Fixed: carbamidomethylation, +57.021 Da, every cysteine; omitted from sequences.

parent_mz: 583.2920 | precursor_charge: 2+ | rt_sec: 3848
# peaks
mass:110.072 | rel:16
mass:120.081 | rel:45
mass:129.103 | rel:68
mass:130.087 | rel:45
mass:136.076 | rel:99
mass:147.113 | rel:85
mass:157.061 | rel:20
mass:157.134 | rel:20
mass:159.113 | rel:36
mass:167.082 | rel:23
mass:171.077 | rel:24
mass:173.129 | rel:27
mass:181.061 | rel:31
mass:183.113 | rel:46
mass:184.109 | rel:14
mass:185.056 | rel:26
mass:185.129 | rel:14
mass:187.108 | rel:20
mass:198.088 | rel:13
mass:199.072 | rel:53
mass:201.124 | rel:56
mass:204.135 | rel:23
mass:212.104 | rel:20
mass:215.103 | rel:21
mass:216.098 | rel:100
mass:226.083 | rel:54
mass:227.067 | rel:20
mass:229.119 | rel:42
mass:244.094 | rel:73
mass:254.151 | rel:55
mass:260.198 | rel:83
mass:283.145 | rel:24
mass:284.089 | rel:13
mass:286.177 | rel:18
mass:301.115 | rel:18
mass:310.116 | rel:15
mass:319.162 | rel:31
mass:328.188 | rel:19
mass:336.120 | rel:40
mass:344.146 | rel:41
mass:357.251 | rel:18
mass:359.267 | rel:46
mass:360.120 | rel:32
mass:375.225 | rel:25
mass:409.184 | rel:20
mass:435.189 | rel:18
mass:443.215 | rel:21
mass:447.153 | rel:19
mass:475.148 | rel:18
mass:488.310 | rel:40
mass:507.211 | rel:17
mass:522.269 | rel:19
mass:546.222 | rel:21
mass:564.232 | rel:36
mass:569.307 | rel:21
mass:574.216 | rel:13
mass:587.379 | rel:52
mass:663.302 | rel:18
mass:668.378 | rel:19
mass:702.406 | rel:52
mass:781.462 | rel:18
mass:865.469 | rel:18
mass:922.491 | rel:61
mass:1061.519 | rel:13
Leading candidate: NEGYDVEVLK
Match confidence: firm
Mods: none
Precursor mass error: +2.7 ppm
Matched intensity: 58%
Bonds covered: 8 of 9
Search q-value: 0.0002
Protein: 2-hydroxyglutaryl-CoA dehydratase (HMPREF0397_0892, D5RCF7)
Species: Fusobacterium nucleatum
Fragment matches:
| m/z | ion |
|---|---|
| 147.11 | y1 |
| 260.20 | y2 |
| 359.27 | y3 |
| 488.31 | y4 |
| 587.38 | y5 |
| 702.41 | y6 |
| 865.47 | y7 |
| 922.49 | y8 |
| 244.09 | b2 |
| 301.12 | b3 |
| 129.10 | y1-H2O |
| 130.09 | y1-NH3 |
| 226.08 | b2-H2O |
| 227.07 | b2-NH3 |
| 284.09 | b3-NH3 |
| 447.15 | b4-NH3 |
| 216.10 | a2 |
| 187.11 | internal-DV-CO |
| 201.12 | internal-VE-CO |
| 215.10 | internal-DV |
| 229.12 | internal-VE |
| 328.19 | internal-VEV |
| 336.12 | internal-GYD |
| 344.15 | internal-DVE |
| 435.19 | internal-GYDV |
| 443.22 | internal-DVEV |
| 507.21 | internal-YDVE |
| 136.08 | immonium Y |

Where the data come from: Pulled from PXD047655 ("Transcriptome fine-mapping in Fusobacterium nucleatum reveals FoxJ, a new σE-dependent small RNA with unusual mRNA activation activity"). Sample species: Fusobacterium nucleatum subsp. nucleatum ATCC 23726. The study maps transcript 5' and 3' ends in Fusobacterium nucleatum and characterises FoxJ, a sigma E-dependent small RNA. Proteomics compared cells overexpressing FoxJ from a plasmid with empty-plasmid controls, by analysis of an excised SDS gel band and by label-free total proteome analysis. Sample conditions: strain: ATCC 23726; material: cells; genome: NZ_CP028109.1. Cleavage enzyme: trypsin. For these measurements the instrument was Orbitrap Fusion and fragmentation was done by HCD.